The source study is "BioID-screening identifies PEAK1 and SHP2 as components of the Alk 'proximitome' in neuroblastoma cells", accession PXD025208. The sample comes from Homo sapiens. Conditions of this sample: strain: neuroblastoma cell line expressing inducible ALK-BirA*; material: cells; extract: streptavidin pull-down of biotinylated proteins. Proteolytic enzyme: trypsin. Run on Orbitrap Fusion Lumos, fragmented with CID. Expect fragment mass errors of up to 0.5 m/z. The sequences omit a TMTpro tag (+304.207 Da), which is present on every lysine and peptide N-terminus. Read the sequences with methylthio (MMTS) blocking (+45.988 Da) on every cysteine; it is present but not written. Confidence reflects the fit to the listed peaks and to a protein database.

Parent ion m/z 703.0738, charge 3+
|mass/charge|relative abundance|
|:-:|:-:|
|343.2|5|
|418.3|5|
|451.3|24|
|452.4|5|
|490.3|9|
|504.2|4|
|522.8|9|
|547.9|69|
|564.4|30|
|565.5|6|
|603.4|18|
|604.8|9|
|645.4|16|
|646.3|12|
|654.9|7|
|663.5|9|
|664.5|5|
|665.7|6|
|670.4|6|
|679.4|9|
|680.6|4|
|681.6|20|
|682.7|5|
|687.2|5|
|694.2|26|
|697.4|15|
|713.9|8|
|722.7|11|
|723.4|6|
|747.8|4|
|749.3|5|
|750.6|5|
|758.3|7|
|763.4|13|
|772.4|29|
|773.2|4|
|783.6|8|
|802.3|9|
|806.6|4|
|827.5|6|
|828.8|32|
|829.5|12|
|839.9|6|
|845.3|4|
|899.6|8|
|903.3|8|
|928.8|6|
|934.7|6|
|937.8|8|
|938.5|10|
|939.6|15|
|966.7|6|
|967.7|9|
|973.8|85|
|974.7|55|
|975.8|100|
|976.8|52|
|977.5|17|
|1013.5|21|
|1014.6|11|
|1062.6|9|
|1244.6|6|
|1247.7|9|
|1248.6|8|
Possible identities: {"LKEDNCSVLK": "high, 99%"}
Mods: only the fixed ones; Error: -0.1 ppm; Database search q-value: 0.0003; From protein: Golgin subfamily B member 1 (GOLGB1, Q14789); Taxon: Homo sapiens; Observed mass: 2106.200 Da
Ion assignments:
| m/z | ion |
|---|---|
| 451.3 | y1 |
| 564.4 | y2 |
| 663.5 | y3 |
| 750.6 | y4 |
| 899.6 | y5 |
| 1013.5 | y6 |
| 418.3 | b1 |
| 490.3 | b3^2 |
| 547.9 | b4^2 |
| 604.8 | b5^2 |
| 679.4 | b6^2 |
| 722.7 | b7^2 |
| 772.4 | b8^2 |
| 828.8 | b9^2 |
| 645.4 | y3-18 |
| 670.4 | b6-18^2 |
| 713.9 | b7-18^2 |
| 763.4 | b8-18^2 |
| 697.4 | prec-18^3 |
| 452.4 | y1 iso1 |
| 565.5 | y2 iso1 |
| 664.5 | y3 iso1 |
| 1014.6 | y6 iso1 |